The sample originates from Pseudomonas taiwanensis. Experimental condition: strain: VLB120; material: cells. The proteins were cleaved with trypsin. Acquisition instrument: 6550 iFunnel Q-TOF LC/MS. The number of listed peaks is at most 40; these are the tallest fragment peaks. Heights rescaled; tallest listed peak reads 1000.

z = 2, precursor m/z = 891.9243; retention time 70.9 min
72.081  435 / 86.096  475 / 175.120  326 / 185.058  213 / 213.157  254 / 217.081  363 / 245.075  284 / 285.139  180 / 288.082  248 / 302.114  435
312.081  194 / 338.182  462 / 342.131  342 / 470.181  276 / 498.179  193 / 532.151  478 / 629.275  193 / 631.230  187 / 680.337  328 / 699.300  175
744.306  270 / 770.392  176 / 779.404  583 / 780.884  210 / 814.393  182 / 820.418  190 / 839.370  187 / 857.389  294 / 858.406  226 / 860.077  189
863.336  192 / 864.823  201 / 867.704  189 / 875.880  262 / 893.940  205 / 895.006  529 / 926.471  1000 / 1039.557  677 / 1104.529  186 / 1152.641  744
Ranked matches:
- DEGN[+0.9840]DVLLFVDNIYR 98%
Modifications: deamidation on N4 | Mass error: -7.4 ppm | Matched intensity: 56% | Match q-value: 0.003 | Taxon: Pseudomonas taiwanensis | Observed mass: 1781.834 Da | Order not fixed by the main ion series: D1-E2, G3-D5, D11-I13
Marked peaks:
175.120 → y1+
338.182 → y2+
680.337 → y5+
779.404 → y6+
926.471 → y7+
1039.557 → y8+
1152.641 → y9+
245.075 → b2+
532.151 → b5+
744.306 → b7+
857.389 → b8+
839.370 → b8-H2O+
217.081 → a2+
288.082 → GN[+0.9840]D internal
72.081 → immonium V
86.096 → immonium L/I